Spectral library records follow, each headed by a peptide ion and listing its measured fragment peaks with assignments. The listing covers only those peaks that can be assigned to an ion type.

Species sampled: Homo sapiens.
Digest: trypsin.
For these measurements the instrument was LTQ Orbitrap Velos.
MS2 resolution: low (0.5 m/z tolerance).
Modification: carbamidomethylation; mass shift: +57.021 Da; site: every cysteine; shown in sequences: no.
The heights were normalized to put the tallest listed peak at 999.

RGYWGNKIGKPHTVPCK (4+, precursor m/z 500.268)
404.2	391	y3
420.0	401	y7++ or b11+++
465.9	999	b12+++
479.5	389	b8-H2O++ or y13+++
484.1	181	y8++
485.3	240	y4-H2O
488.3	594	b8++
512.5	162	y9++
568.8	425	y10++
581.0	385	b10++
620.4	503	b5
734.5	234	b6
862.5	160	b7
Estimated confidence: near certain, 99%